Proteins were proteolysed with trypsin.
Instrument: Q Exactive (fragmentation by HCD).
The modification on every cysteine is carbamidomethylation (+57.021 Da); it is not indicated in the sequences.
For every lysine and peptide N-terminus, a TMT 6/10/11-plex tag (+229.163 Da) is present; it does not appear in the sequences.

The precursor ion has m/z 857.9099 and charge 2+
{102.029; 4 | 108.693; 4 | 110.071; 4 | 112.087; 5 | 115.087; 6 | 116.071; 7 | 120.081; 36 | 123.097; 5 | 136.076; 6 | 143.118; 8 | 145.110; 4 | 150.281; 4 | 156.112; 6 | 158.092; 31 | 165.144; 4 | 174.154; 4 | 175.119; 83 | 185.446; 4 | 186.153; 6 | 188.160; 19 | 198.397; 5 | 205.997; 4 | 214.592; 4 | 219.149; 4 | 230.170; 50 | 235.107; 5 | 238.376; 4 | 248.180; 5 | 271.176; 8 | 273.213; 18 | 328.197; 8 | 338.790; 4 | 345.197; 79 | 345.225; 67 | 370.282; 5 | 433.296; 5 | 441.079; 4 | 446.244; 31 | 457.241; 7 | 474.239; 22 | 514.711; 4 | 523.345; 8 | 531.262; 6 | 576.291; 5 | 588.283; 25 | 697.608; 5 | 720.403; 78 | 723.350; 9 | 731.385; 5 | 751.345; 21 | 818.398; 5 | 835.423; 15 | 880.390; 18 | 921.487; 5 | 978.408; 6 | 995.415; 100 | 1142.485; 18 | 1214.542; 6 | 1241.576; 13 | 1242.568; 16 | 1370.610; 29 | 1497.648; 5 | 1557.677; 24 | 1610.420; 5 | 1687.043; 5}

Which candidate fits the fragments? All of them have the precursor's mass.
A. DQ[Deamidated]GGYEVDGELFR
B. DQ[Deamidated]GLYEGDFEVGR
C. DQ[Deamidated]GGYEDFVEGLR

C
Matched b and y ions per candidate: 10 for A, 6 for B and 12 for C.

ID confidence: secure, 99%
Peak assignments:
112.087  R-NH3 immonium
120.081  F immonium
136.076  Y immonium
158.092  y1-NH3
175.119  y1
230.170  intact tag
271.176  y2-NH3
328.197  y3-NH3
345.197  b1
345.225  y3
446.244  a2
457.241  y4-NH3
474.239  b2
531.262  b3
588.283  b4
720.403  y6
723.350  a5
751.345  b5
818.398  y7-NH3
835.423  y7
880.390  b6
995.415  b7
1142.485  b8